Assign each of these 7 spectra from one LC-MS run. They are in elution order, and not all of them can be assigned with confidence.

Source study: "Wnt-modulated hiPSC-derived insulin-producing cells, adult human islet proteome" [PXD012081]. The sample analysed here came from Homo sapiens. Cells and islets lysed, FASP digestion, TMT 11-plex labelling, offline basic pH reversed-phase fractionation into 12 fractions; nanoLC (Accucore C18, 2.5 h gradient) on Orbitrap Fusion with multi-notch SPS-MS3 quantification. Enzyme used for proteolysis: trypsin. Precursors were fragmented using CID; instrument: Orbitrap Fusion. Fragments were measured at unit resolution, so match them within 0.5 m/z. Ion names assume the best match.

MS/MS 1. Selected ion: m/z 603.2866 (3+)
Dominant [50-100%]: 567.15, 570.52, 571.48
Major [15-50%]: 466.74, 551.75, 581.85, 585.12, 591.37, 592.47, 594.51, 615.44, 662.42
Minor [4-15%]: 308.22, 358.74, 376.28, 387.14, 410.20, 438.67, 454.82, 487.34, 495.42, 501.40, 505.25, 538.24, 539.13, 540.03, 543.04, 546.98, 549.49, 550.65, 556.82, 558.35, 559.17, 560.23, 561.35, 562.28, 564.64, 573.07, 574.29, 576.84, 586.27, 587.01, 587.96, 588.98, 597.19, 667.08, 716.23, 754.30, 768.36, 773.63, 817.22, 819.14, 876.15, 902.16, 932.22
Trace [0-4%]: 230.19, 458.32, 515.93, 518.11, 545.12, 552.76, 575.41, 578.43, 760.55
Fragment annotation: [(518.11, "y4"), (615.44, "y5"), (716.23, "y6"), (876.15, "y7"), (438.67, "y7^2"), (819.14, "b6"), (932.22, "b7"), (466.74, "b7^2"), (546.98, "b8^2"), (773.63, "b12^2")]
Candidate: (tmt)-SDGSENLC(cam)TPQQSR [strong]

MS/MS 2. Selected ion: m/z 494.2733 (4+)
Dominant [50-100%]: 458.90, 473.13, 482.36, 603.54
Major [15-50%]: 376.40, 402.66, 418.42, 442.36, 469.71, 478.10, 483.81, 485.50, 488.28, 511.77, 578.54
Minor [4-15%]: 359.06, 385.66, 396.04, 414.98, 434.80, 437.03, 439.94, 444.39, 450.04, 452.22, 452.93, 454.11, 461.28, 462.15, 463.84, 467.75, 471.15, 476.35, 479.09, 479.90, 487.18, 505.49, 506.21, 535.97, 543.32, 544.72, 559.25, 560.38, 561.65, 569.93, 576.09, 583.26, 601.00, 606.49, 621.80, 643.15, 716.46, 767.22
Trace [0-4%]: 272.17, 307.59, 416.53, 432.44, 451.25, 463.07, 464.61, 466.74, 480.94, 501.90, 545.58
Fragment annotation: [(442.36, "y4"), (543.32, "y5"), (603.54, "b9^2"), (716.46, "b11^2"), (478.10, "b11^3"), (511.77, "b12^3")]
Candidate: (tmt)-RREPGAPPDPETPAVR [very weak]; alternatively (tmt)-ERGGSLRGGAEDPSK(tmt) [very weak]
Another sequence also explains some of the peaks.

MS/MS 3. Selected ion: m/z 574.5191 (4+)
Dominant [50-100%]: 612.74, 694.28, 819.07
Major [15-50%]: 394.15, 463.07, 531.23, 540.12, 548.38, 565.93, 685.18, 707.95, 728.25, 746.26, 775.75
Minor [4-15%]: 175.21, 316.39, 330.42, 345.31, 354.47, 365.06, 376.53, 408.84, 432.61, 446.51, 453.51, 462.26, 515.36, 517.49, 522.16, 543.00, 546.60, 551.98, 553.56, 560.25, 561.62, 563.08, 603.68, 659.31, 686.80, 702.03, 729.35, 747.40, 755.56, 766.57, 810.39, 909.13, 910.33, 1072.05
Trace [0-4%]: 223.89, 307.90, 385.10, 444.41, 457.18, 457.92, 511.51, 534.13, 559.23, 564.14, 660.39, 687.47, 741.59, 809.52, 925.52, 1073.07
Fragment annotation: [(175.21, "y1"), (462.26, "y7^2"), (612.74, "y9^2"), (694.28, "y10^2"), (463.07, "y10^3"), (775.75, "y11^2"), (517.49, "y11^3"), (819.07, "y12^2"), (546.60, "y12^3"), (531.23, "b2"), (659.31, "b3"), (746.26, "b4"), (686.80, "b8^2"), (755.56, "b9^2"), (925.52, "b12^2"), (707.95, "b14^3"), (728.25, "b4-H2O"), (522.16, "y8-NH3^2 or y8-H2O^2"), (660.39, "b3+i"), (747.40, "b4+i")]
Candidate: (tmt)-DWQSYYYHHPQDRDR [very strong]

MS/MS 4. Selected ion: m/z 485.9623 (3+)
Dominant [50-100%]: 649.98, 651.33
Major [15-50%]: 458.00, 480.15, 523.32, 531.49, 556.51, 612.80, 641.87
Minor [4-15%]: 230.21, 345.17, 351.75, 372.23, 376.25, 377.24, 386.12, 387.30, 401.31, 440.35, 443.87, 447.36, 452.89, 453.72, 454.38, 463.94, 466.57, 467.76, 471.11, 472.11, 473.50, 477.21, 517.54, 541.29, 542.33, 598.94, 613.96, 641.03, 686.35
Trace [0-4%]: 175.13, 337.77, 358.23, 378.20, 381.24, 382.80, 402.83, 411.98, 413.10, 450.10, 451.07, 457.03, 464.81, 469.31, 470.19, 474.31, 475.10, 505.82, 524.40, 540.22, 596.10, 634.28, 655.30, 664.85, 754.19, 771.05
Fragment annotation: [(175.13, "y1"), (655.30, "y5"), (556.51, "y7^2"), (345.17, "b1"), (401.31, "b3^2"), (458.00, "b4^2"), (531.49, "b5^2"), (612.80, "b6^2"), (641.87, "b7^2"), (480.15, "p-H2O^3")]
Candidate: (tmt)-DK(tmt)VLFYGR [very strong]

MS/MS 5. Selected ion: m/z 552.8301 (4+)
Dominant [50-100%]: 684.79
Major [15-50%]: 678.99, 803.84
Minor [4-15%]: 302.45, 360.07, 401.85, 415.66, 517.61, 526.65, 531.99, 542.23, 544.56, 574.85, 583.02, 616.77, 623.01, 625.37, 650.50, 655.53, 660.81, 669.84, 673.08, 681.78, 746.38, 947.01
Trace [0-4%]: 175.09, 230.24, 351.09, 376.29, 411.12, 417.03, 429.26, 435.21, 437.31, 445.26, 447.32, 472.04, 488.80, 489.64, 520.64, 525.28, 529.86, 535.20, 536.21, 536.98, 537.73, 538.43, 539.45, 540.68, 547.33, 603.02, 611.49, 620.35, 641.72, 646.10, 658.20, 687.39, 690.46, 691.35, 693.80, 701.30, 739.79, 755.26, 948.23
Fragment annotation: [(302.45, "y3^2"), (360.07, "y4^2"), (690.46, "y10^2"), (625.37, "b7^2"), (803.84, "b10^2"), (678.99, "b12^3")]
Candidate: (tmt)-LK(tmt)EFGNTLEDK(tmt)AR [very strong]

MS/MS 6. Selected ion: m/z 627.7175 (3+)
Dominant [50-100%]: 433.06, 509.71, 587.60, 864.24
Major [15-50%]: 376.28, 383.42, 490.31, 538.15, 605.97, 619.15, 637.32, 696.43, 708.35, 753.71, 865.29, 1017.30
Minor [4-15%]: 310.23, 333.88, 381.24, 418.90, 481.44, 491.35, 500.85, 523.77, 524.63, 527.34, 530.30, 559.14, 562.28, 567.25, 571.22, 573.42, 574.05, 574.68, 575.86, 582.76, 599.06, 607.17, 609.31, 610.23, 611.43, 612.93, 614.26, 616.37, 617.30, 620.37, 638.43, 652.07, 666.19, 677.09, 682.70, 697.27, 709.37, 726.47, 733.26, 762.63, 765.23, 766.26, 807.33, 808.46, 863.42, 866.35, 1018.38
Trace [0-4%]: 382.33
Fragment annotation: [(376.28, "y1"), (490.31, "y2"), (637.32, "y3"), (708.35, "y4"), (807.33, "y5"), (509.71, "y7^2"), (559.14, "y8^2"), (726.47, "y11^2"), (567.25, "b3"), (666.19, "b4"), (333.88, "b4^2"), (765.23, "b5"), (383.42, "b5^2"), (864.24, "b6"), (433.06, "b6^2"), (481.44, "b7^2"), (538.15, "b8^2"), (587.60, "b9^2"), (696.43, "b11^2"), (753.71, "b12^2"), (491.35, "y2+i"), (638.43, "y3+i"), (709.37, "y4+i"), (766.26, "b5+i"), (808.46, "y5+i"), (865.29, "b6+i")]
Candidate: (tmt)-AEHVVVPIVAFNK(tmt) [very strong]

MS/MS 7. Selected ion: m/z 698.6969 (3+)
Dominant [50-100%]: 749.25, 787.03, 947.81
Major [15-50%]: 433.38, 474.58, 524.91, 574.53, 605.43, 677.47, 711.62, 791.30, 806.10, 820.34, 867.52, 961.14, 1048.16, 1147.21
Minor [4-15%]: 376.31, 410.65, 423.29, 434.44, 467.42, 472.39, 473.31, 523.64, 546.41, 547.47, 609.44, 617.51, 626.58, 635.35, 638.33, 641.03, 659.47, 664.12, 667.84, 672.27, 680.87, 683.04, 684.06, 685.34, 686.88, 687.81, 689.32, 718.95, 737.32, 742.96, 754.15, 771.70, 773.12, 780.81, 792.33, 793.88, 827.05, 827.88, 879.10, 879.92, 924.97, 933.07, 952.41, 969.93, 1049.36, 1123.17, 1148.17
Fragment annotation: [(423.29, "y3"), (609.44, "y5"), (737.32, "y6"), (474.58, "y8^2"), (523.64, "y9^2"), (820.34, "b5"), (574.53, "b8^2"), (787.03, "b12^2")]
Candidate: (tmt)-M(ox)ENAELDVPIQSVFTR [strong]